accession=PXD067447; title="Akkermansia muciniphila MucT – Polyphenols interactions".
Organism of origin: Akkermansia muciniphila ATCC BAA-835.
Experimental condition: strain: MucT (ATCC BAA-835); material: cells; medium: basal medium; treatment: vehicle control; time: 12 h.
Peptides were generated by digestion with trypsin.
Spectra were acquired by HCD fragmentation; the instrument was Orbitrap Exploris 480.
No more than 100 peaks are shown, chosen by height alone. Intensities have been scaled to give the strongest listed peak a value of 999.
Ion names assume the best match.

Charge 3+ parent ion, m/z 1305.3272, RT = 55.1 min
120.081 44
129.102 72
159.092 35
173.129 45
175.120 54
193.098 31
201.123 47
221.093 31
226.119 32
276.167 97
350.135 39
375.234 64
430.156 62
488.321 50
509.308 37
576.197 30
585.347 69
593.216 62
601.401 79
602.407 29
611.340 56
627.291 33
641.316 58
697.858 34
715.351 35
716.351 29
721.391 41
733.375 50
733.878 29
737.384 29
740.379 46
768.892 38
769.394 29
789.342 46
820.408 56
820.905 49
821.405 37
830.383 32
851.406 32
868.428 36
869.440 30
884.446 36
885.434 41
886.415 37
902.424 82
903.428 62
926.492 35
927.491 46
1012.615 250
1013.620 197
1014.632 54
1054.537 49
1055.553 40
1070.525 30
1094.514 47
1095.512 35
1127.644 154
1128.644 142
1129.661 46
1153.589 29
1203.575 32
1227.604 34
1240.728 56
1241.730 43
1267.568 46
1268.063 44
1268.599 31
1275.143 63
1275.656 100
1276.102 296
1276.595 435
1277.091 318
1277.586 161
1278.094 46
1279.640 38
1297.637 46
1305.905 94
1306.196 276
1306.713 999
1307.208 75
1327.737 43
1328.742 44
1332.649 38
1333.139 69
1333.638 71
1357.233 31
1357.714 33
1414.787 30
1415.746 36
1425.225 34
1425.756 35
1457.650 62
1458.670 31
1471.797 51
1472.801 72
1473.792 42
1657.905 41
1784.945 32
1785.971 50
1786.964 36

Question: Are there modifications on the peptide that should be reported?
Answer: None.

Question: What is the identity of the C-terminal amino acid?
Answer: R = arginine.

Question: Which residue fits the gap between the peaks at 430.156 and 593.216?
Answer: Gap 163.060: tyrosine (Y), residue mass 163.063.

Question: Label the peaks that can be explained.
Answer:
175.120: y1 +R
276.167: y2 +T
375.234: y3 +V
488.321: y4 +L
601.401: y5 +L
1012.615: y9
1127.644: y10 +D
1240.728: y11 +I
1327.737: y12 +S
1414.787: y13 +S
1471.797: y14 +G
1784.945: y18
430.156: b4
593.216: b5 +Y
789.342: b7 +PV
902.424: b8 +L
1203.575: b11 +SVD
576.197: b5-NH3
1070.525: b10-H2O
611.340: int. PVLSVD
715.351: int. PQWGFV
120.081: F immonium
159.092: W immonium
602.407: y5 M+1
716.351: int. PQWGFV M+1
903.428: b8 M+1
1013.620: y9 M+1
1014.632: y9 M+2
1128.644: y10 M+1
1241.730: y11 M+1
1328.742: y12 M+1
1472.801: y14 M+1

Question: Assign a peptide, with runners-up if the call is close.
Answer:
#1 NGEEYPVLSVDPQWGFVVIGAGQGSSIDPNTVLLVTR: highly likely, 90%

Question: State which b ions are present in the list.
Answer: b4, b5, b7, b8 and b11.

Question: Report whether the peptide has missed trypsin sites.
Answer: No site was missed.

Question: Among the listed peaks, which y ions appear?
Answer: y1, y2, y3, y4, y5, y9, y10, y11, y12, y13, y14 and y18.